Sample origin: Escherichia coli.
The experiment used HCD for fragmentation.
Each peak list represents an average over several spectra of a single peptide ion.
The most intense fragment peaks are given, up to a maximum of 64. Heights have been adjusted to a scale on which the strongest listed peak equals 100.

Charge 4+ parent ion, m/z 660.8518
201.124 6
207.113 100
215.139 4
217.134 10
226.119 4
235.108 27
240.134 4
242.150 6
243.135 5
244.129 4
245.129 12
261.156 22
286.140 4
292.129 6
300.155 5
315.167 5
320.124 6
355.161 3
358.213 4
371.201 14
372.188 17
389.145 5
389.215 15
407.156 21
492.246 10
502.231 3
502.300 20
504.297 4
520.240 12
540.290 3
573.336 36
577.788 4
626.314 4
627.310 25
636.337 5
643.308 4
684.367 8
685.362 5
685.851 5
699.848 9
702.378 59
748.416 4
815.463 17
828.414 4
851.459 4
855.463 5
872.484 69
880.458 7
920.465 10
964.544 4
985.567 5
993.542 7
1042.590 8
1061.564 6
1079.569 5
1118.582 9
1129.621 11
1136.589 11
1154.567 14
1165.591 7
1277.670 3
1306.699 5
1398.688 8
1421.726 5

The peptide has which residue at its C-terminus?
Lysine, written K.

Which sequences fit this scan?
SFGDIPLVHGMPFISGIGIEALQNK 99%

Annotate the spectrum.
201.124: IS internal; 207.113: a2; 215.139: IE-28 internal; 217.134: PF-28 internal; 235.108: b2; 242.150: LQ internal; 243.135: IE internal; 244.129: y2-17; 245.129: PF internal; 261.156: y2; 286.140: GDI internal; 292.129: b3; 300.155: GIE internal; 315.167: SGIG internal; 320.124: FGD internal; 358.213: PFI internal; 371.201: y3-18; 372.188: y3-17; 389.145: b4-18; 389.215: y3; 407.156: b4; 492.246: a5; 502.231: b5-18; 502.300: y4; 504.297: PLVHG internal; 520.240: b5; 573.336: y5; 577.788: b11^2+; 626.314: b12^2+; 684.367: y6-18; 685.362: y6-18 iso1; 699.848: b13^2+; 702.378: y6; 815.463: y7; 828.414: b16^2+; 855.463: y8-17; 872.484: y8; 985.567: y9; 1042.590: y10; 1129.621: y11; 1154.567: b11; 1398.688: b13